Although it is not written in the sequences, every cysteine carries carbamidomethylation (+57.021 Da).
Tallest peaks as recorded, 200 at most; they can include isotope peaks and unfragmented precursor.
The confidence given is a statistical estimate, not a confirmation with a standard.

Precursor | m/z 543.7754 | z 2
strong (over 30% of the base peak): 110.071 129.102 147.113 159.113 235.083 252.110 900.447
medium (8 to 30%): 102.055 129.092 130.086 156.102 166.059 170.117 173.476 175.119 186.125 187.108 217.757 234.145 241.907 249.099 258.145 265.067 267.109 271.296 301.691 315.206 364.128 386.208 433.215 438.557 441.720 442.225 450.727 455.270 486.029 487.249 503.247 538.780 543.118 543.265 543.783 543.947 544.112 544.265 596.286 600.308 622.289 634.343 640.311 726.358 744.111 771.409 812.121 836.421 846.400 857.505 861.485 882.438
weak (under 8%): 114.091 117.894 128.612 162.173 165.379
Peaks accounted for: 147.113 is y1 +K, 234.145 is y2 +S, 634.343 is y5 +DK(hib)A, 771.409 is y6 +H, 386.208 is y6^2, 900.447 is y7 +E, 450.727 is y7^2, 187.108 is b2 +SV, 129.102 is y1-H2O, 130.086 is y1-NH3, 882.438 is y7-H2O, 441.720 is y7-H2O^2, 159.113 is a2, 102.055 is imm E, 110.071 is imm H, 442.225 is y7-H2O^2+i
Candidate: SVEHDK(hib)ASK
Confidence: 85%
Runners-up: nothing close
Modifications: hydroxyisobutyrylation on K6; Monoisotopic mass: 1085.5353 Da; Error: +0.9 ppm; Explained intensity: 44%; Bonds covered: 5 of 8; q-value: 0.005; Protein match: 26S proteasome non-ATPase regulatory subunit 5 (Psmd5, Q8BJY1); Protein positions: 445-453; Organism: Mus musculus; Residues whose order the peaks leave open: S1-V2, D5-A7

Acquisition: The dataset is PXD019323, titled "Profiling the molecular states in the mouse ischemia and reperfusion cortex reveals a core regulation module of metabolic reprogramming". This sample is of Mus musculus origin. Proteins were digested with trypsin. Fragmentation by HCD; spectra measured on Q Exactive Plus.